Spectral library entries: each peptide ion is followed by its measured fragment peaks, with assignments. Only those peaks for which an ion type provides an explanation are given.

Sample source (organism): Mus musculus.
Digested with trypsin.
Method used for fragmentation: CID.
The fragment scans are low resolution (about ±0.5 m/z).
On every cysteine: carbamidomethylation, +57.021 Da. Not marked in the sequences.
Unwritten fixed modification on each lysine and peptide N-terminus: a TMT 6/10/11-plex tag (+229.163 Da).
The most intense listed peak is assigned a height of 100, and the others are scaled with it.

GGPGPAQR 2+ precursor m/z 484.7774
158.0 : 6 y1-17;
175.1 : 39 y1;
286.1 : 18 y2-17;
287.1 : 22 b1;
303.1 : 6 y2;
316.2 : 9 a2;
344.1 : 40 b2;
357.1 : 3 y3-17;
441.1 : 4 b3;
454.2 : 16 y4-17;
470.1 : 3 a4;
471.2 : 13 y4;
475.9 : 81 p-18(2+);
480.1 : 4 b4-18;
498.2 : 100 b4;
499.1 : 14 b4 13C;
528.1 : 4 y5;
595.2 : 4 b5;
608.2 : 5 y6-17;
625.1 : 28 y6;
626.0 : 6 y6 13C;
665.1 : 4 y7-17;
666.1 : 85 b6;
667.3 : 14 b6 13C;
682.1 : 15 y7;
794.1 : 83 b7;
795.2 : 21 b7 13C
ID confidence: near certain, 99%

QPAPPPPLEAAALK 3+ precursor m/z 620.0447
376.3 : 54 y1;
377.2 : 10 y1 13C;
471.4 : 2 y2-18;
489.4 : 26 y2;
490.4 : 6 y2 13C;
514.5 : 2 b8(2+);
526.3 : 7 b3;
527.2 : 2 b3 13C;
542.4 : 2 y3-18;
560.4 : 12 y3;
561.4 : 3 y3 13C;
579.0 : 13 b9(2+);
631.3 : 3 y4;
632.3 : 1 y4 13C;
650.1 : 43 b11(2+);
667.1 : 4 y11(2+);
685.3 : 49 b12(2+);
742.2 : 100 b13(2+)
ID confidence: near certain, 99%

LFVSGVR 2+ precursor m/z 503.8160
158.1 : 8 y1-17;
175.1 : 31 y1;
314.3 : 9 y3-17;
315.3 : 17 a1;
331.0 : 11 y3;
343.3 : 35 b1;
401.2 : 8 y4-17;
418.3 : 11 y4;
490.4 : 52 b2;
491.5 : 19 b2 13C;
494.8 : 100 p-18(2+);
499.3 : 7 y5-18;
517.4 : 24 y5;
589.3 : 34 b3;
664.3 : 75 y6;
676.3 : 48 b4;
715.4 : 7 b5-18;
733.3 : 70 b5;
734.4 : 6 b5 13C;
832.5 : 81 b6
ID confidence: near certain, 99%

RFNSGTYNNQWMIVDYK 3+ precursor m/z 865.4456
376.2 : 6 y1;
539.3 : 69 y2;
540.4 : 10 y2 13C;
654.2 : 33 y3;
655.2 : 8 y3 13C;
706.3 : 60 b10(2+);
753.2 : 60 y4;
754.3 : 12 y4 13C;
799.4 : 87 b11(2+);
859.5 : 17 p-18(3+);
921.5 : 100 b13(2+);
962.4 : 9 b14-17(2+) or b14-18(2+);
971.1 : 50 b14(2+);
997.6 : 37 y6;
1019.7 : 8 b15-18(2+);
1028.6 : 82 b15(2+);
1055.4 : 4 b7;
1110.0 : 9 b16(2+);
1183.5 : 12 y7;
1184.5 : 6 y7 13C;
1411.5 : 5 b10
ID confidence: near certain, 99%

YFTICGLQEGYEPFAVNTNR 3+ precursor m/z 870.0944
459.7 : 29 y8(2+);
487.1 : 9 y4-17;
504.1 : 57 y4;
505.1 : 7 y4 13C;
539.9 : 14 b2;
603.2 : 16 y5;
606.9 : 8 b8(2+);
634.3 : 10 y11(2+);
671.3 : 36 b9(2+);
674.0 : 10 y6;
689.8 : 7 y12-18(2+);
698.5 : 7 y12(2+);
699.7 : 49 b10(2+);
781.3 : 100 b11(2+);
845.6 : 28 b12(2+);
901.2 : 7 y8-17;
914.2 : 6 b5;
918.3 : 81 y8;
919.3 : 27 y8 13C;
968.0 : 12 b14(2+);
971.1 : 11 b6;
1003.3 : 35 b15(2+);
1047.4 : 28 y9;
1048.5 : 7 y9 13C;
1053.1 : 73 b16(2+);
1084.2 : 20 b7;
1085.0 : 10 b7 13C;
1212.5 : 13 b8;
1267.4 : 11 y11;
1268.4 : 6 y11 13C;
1341.3 : 7 b9;
1561.5 : 11 b11;
1562.3 : 7 b11 13C;
1690.4 : 21 b12;
1691.4 : 14 b12 13C
ID confidence: near certain, 99%